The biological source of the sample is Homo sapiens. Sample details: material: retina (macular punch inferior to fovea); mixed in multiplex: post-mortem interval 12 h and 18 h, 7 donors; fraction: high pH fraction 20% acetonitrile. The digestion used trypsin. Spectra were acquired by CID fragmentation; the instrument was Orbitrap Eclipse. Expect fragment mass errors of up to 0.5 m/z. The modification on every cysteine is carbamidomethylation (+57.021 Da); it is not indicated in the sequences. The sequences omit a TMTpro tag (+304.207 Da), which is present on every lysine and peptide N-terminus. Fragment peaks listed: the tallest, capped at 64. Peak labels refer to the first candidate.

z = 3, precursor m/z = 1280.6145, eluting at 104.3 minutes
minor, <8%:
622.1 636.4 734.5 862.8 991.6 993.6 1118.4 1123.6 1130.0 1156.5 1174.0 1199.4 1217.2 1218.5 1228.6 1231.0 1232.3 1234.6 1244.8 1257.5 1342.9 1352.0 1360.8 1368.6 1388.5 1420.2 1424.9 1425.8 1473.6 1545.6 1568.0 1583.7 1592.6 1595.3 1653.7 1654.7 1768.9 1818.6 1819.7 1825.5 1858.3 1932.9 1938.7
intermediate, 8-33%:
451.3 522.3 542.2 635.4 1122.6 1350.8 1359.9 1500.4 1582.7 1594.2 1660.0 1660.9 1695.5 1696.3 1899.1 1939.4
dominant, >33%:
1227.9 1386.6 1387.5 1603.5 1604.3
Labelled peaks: y1 at 451.3, y2 at 522.3, y3 at 635.4, y4 at 734.5, y6 at 991.6, y7 at 1122.6, y9 at 1350.8, y19 2+ at 1227.9, y21 2+ at 1342.9, b7 at 1156.5, b8 at 1257.5, b9 at 1386.6, b11 at 1582.7, b12 at 1653.7, b21 2+ at 1359.9, b25 2+ at 1603.5, b26 2+ at 1660.0, b27 2+ at 1695.5, b9-H2O at 1368.6, b25-H2O 2+ at 1594.2, y3 13C at 636.4, y7 13C at 1123.6, b9 13C at 1387.5, b11 13C at 1583.7, b12 13C at 1654.7
Rank 1: AEDEEDYTEPVADNETDYVEVMEQVLAK
Probability: 99%
Close rivals: none found
Molecular formula: C153[13C]14H257N33[15N]4O63S; Error: +2.6 ppm; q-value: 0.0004; Organism: Homo sapiens